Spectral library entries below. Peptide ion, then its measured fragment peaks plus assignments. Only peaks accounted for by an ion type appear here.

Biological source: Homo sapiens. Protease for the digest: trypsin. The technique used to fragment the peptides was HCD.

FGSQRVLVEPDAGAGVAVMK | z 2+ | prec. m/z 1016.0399
	278.154 : 100 y(2)
	887.504 : 99 b(8)
	448.261 : 87 y(4)
	742.880 : 84 b(15)²⁺
	803.446 : 83 y(9)
	1228.628 : 76 b(11)
	827.932 : 76 b(17)²⁺
	147.113 : 73 y(1)
	792.415 : 57 b(16)²⁺
	129.103 : 55 y(1)-H2O
	377.224 : 46 y(3)
	1754.913 : 43 b(18) M+1
	120.081 : 43 immonium F
	1007.026 : 38 parent-H2O²⁺
	1753.906 : 21 b(18)
	1584.813 : 20 b(16) M+1
	130.087 : 20 y(1)-NH3
	788.441 : 20 b(7)
	1356.688 : 19 b(13)
	678.848 : 18 b(13)²⁺
	1145.560 : 16 y(12) M+1
	1654.874 : 16 b(17)
	1583.807 : 15 b(16)
	604.349 : 15 y(6)
	714.363 : 15 b(14)²⁺
	1299.658 : 14 b(12)
	1144.563 : 13 y(12)
	732.403 : 12 y(8)
	576.294 : 12 b(5)
How sure: confident

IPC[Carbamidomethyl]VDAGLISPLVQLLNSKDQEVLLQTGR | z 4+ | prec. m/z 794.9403
	342.202 : 100 int(EVL)
	574.330 : 66 y(5)
	826.410 : 65 b(8)
	461.246 : 64 y(4)
	687.419 : 62 y(6)
	211.145 : 45 b(2)
	1076.602 : 41 y(19)²⁺ M+1
	183.149 : 39 a(2)
	713.325 : 38 b(7)
	333.189 : 34 y(3)
	786.491 : 34 y(7)
	857.478 : 32 y(15)²⁺
	921.507 : 31 y(16)²⁺
	1008.518 : 31 b(10)-H2O
	912.988 : 29 y(16)-NH3²⁺
	939.483 : 29 b(9)
	102.055 : 28 immonium E
	175.118 : 26 y(1)
	1076.095 : 26 y(19)²⁺
	1158.592 : 25 y(10)
	744.385 : 24 y(13)²⁺
	800.925 : 23 y(14)²⁺
	101.071 : 21 immonium Q
	298.175 : 21 int(ISP)
	472.187 : 21 int(PC[Carbamidomethyl]VD)
	438.269 : 20 int(PLVQ)
	971.029 : 19 y(17)²⁺
	314.207 : 17 int(LIS)
	357.157 : 16 int(PC[Carbamidomethyl]V)
	1026.522 : 11 b(10)
How sure: confident

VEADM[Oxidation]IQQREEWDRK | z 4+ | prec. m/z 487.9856
	201.124 : 100 a(2)
	229.119 : 92 b(2)
	637.816 : 54 y(9)²⁺
	694.358 : 38 y(10)²⁺
	862.407 : 35 y(6)
	147.113 : 34 y(1)
	573.783 : 33 y(8)²⁺
	129.103 : 33 y(1)-H2O
	300.155 : 32 b(3)
	102.056 : 26 immonium E
	629.308 : 22 y(9)-NH3²⁺
	574.274 : 21 y(13)³⁺
	159.077 : 19 int(AD-CO)
	130.087 : 19 y(1)-NH3
	187.071 : 16 int(AD)
	825.390 : 14 y(12)²⁺
	793.387 : 13 y(12)-CH4SO²⁺
	736.381 : 12 y(11)-CH4SO²⁺ M+1
	334.107 : 12 int(ADM[Oxidation])
	303.213 : 11 y(2)
	735.875 : 11 y(11)-CH4SO²⁺
	844.395 : 11 y(6)-H2O
	768.371 : 10 y(11)²⁺ M+1
	565.270 : 10 y(8)-NH3²⁺
	564.776 : 10 y(8)-H2O²⁺
	767.871 : 10 y(11)²⁺
	604.317 : 10 y(4)
	685.838 : 8 y(10)-NH3²⁺
How sure: confident

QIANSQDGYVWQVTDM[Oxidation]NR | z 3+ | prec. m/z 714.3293
	159.092 : 100 immonium W
	136.076 : 91 immonium Y
	175.119 : 49 y(1)
	751.340 : 38 y(6)
	652.273 : 34 y(5)
	101.071 : 25 a(1)
	687.342 : 22 y(6)-CH4SO
	588.273 : 21 y(5)-CH4SO
	1065.482 : 18 y(8)
	815.401 : 17 y(7)-CH4SO
	879.397 : 15 y(7)
	1001.483 : 14 y(8)-CH4SO
	372.198 : 12 y(3)-CH4SO
	862.381 : 12 y(7)-NH3
	214.155 : 12 a(2)
	551.216 : 11 y(4)
	436.197 : 11 y(3)
	960.418 : 10 b(9)-NH3
	814.362 : 9 b(8)
	977.426 : 8 b(9)
	959.411 : 8 b(9)-H2O
	242.150 : 7 b(2)
How sure: confident